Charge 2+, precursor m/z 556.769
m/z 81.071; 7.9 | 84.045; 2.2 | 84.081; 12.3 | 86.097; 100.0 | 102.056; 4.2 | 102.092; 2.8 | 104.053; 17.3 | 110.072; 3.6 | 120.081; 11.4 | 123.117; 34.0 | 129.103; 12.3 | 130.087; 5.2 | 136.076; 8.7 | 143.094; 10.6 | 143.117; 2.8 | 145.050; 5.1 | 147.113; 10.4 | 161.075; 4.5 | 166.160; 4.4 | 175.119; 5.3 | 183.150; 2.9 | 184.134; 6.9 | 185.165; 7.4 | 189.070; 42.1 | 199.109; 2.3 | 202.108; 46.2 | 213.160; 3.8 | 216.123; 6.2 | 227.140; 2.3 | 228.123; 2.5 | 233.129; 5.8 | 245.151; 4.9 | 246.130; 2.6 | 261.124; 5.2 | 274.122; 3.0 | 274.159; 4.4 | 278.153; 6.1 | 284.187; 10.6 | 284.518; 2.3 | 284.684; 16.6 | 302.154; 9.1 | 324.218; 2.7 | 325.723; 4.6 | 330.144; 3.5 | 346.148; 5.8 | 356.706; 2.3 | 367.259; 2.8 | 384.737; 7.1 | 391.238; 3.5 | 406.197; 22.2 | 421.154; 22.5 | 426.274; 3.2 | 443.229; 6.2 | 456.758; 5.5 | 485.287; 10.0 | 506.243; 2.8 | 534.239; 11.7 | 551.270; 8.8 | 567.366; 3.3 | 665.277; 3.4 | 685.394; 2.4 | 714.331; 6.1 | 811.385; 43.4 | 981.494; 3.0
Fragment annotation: 147.113 -> y1 | 278.153 -> y2 | 391.238 -> y3 | 551.270 -> y4 | 714.331 -> y5 | 811.385 -> y6 | 406.197 -> y6²⁺ | 981.494 -> y8 | 189.070 -> b2 | 302.154 -> b3 | 129.103 -> y1-H2O | 130.087 -> y1-NH3 | 261.124 -> y2-NH3 | 534.239 -> y4-NH3 | 161.075 -> a2 | 274.159 -> a3 | 246.130 -> internal C(cam)I-CO | 274.122 -> internal C(cam)I | 421.154 -> internal PYC(cam) | 665.277 -> internal PYC(cam)IM | 84.081 -> K-NH3 immonium | 86.097 -> L/I immonium | 104.053 -> M immonium | 136.076 -> Y immonium
Putative peptide: MGIPYC(cam)IMK
How sure: very high, 99%
Alternatives: nothing close
Mods: carbamidomethylation on C6; Molecular formula: C49H81N11O12S3; Calculated monoisotopic mass: 1111.5228 Da; Share of listed intensity explained: 57%; Bond coverage: 8 of 8; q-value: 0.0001; Taxon: Ectocarpus siliculosus; Order not shown by the fragments: none

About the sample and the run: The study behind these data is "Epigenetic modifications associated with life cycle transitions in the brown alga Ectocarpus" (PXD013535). Sample species: Ectocarpus siliculosus. Experimental condition: strain: Ec32; material: histones from isolated nuclei; extract: acid-extracted histones, SDS-PAGE gel band, protease digest. Proteins were cut into peptides with trypsin. Note that the data were acquired on Q Exactive HF-X with HCD fragmentation.